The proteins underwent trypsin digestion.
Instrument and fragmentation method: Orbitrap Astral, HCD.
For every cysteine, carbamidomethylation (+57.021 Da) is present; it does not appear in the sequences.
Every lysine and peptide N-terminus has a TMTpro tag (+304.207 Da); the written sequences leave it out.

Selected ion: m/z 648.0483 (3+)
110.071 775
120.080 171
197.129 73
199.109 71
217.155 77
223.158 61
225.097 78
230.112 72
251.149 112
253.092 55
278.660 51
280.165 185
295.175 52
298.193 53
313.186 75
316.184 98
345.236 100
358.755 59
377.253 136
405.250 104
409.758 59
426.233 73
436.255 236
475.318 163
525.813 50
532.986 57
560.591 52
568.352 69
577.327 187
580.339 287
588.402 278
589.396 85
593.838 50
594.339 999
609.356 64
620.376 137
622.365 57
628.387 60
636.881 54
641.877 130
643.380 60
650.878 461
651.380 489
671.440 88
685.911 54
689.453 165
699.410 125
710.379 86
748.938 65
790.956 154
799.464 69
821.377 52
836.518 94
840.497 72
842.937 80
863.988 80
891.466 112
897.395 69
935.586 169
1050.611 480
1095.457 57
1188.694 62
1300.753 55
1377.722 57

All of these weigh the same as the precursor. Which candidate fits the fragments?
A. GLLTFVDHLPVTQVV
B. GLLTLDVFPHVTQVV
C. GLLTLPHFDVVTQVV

Answer: A

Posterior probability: 99%
Peak identities: 217.155 is y2 | 790.956 is y14++ | 475.318 is b2 | 588.402 is b3 | 689.453 is b4 | 836.518 is b5 | 935.586 is b6 | 1050.611 is b7 | 594.339 is b8++ | 1300.753 is b9 | 650.878 is b9++ | 699.410 is b10++ | 748.938 is b11++ | 799.464 is b12++ | 671.440 is b4-H2O | 641.877 is b9-H2O++ | 197.129 is int(PV) | 225.097 is int(DH-CO) | 230.112 is int(TQ) | 251.149 is int(HL) | 253.092 is int(DH) | 426.233 is int(PVTQ) | 110.071 is imm(H) | 120.080 is imm(F) | 651.380 is b9++ isotope